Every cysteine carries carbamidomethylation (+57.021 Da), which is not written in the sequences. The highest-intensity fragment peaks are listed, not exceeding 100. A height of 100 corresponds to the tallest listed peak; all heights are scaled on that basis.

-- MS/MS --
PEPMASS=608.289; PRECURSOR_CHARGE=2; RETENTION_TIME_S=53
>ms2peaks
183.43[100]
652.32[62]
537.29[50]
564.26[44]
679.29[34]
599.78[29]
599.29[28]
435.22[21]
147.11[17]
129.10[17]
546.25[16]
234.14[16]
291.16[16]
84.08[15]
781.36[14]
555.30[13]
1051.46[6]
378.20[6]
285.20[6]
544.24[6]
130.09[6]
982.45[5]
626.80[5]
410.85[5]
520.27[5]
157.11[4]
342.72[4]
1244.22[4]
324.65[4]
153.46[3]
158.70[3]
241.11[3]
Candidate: RKHDN(deam)EGSGSK (99%)
Elemental formula: C47H78N18O20
Theoretical neutral mass: 1214.5640 Da
Intensity explained: 72%
Precursor neutral mass: 1214.563 Da
Order not fixed by the main ion series: R1-K2, H3-D4
Explained peaks:
mz,ion
84.08,K-NH3 immonium
129.10,y1-H2O+
130.09,y1-NH3+
147.11,y1+
234.14,y2+
285.20,b2+
291.16,y3+
378.20,y4+
435.22,y5+
520.27,b4-NH3+
537.29,b4+
546.25,y6-H2O+
564.26,y6+
599.29,prec-H2O++
599.78,prec-NH3++
652.32,b5+
679.29,y7+
781.36,b6+
1051.46,b10-H2O+

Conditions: Species: Homo sapiens. Recorded for this sample: material: high-grade serous ovarian tumour tissue; clinical group: high-grade serous ovarian cancer. Proteins were digested with trypsin. Fragmentation was carried out by HCD.